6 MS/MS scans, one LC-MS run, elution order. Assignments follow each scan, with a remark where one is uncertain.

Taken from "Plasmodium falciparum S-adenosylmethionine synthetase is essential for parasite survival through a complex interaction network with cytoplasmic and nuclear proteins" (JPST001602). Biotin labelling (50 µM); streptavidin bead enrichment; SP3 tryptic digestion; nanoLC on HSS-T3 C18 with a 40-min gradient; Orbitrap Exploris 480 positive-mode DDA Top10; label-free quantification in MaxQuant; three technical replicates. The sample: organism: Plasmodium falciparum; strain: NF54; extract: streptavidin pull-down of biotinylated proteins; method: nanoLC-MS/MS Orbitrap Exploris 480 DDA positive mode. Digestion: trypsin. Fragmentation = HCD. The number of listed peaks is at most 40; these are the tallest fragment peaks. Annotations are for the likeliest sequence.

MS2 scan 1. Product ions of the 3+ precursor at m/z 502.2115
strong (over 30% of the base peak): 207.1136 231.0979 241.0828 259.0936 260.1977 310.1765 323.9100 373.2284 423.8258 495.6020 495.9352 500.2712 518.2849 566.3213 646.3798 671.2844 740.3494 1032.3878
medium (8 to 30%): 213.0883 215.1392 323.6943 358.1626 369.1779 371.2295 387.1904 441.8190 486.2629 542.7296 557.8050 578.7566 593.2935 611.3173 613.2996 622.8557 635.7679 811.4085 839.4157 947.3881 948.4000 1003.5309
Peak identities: 310.1765 is y2 +YK, 947.3881 is y7, 542.7296 is y8^2+ +H, 635.7679 is y10^2+ +DA, 671.2844 is y11^2+ +A, 207.1136 is a2, 948.4000 is y7 M+1
Best hit: YADAHNC[Carbamidomethyl]TFDYK
Confidence in the match: highly likely
Also possible: none in contention
Likely interfering peptide: EEIKEEVKEEIK/3 at m/z 501.61, with 259.0936 is b2, 260.1977 is y2, 500.2712 is b4, 518.2849 is y4, 646.3798 is y5, 1003.5309 is y8

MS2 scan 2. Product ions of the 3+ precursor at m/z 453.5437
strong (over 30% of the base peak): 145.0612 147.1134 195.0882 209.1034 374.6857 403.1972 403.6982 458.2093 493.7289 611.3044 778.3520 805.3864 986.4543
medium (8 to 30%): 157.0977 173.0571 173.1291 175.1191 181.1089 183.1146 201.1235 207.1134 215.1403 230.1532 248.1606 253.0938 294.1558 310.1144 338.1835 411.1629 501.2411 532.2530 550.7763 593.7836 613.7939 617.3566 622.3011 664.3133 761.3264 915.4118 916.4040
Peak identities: none made
Best hit: unknown

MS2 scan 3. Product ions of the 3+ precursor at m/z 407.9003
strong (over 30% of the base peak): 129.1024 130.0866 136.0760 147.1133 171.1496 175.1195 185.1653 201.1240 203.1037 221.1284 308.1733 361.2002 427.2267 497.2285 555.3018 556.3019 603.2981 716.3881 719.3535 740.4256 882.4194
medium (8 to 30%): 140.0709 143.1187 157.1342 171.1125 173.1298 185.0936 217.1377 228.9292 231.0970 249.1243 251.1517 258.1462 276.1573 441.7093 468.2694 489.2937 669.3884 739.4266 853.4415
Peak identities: none made
Best hit: no reliable match

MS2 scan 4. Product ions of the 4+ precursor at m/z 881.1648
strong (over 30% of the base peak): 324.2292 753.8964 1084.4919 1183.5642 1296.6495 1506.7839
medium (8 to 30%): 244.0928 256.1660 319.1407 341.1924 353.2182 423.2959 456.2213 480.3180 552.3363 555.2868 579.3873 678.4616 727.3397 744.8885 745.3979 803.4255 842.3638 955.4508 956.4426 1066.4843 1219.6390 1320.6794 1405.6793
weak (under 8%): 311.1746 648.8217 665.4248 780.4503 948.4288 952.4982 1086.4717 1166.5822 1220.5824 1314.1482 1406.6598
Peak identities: none made
Best hit: no confident match

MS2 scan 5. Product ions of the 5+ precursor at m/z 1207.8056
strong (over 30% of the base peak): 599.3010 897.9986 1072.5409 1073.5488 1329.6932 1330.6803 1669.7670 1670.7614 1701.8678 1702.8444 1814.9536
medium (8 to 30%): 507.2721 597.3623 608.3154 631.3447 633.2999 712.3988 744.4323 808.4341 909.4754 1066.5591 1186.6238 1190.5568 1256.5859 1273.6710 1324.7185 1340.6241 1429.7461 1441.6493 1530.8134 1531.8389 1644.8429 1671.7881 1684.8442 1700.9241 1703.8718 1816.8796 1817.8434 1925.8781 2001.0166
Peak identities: none made
Best hit: not identified

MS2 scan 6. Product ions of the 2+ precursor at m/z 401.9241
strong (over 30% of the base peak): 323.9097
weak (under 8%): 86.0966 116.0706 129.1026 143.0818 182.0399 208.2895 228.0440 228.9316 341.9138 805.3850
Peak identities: none made
Best hit: no confident match